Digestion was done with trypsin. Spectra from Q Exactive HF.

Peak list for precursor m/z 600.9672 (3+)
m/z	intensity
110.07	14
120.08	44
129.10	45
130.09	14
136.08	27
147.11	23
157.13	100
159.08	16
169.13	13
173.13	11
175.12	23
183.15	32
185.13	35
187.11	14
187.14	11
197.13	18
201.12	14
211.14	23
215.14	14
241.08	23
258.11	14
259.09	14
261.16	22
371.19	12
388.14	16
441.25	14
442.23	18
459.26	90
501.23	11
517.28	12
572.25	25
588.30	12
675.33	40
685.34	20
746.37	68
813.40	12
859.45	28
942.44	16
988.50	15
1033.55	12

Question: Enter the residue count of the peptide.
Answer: Peptide length = 16 residues.

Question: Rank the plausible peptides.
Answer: AIEEELQEIASEPTNK
Confidence: 99%

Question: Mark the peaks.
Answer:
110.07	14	?
120.08	44	?
129.10	45	y1-18
130.09	14	y1-17
136.08	27	?
147.11	23	y1
157.13	100	a2
159.08	16	int AS
169.13	13	?
173.13	11	?
175.12	23	?
183.15	32	?
185.13	35	b2
187.11	14	?
187.14	11	?
197.13	18	?
201.12	14	?
211.14	23	?
215.14	14	?
241.08	23	int EE-18
258.11	14	int QE
259.09	14	int EE
261.16	22	y2
371.19	12	int ELQ
388.14	16	int EEE
441.25	14	y4-18
442.23	18	y4-17
459.26	90	y4
501.23	11	?
517.28	12	?
572.25	25	b5
588.30	12	y5
675.33	40	y6
685.34	20	b6
746.37	68	y7
813.40	12	b7
859.45	28	y8
942.44	16	b8
988.50	15	y9
1033.55	12	?

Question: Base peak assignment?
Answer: It is a2 at m/z 157.13: the first 2 residues (AI), charge 1+, minus CO.

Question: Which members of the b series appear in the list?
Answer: b2, b5, b6, b7 and b8.

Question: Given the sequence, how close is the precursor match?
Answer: The error is +0.5 ppm relative to the theoretical m/z of 600.9669.

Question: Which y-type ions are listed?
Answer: y1, y2, y4, y5, y6, y7, y8 and y9.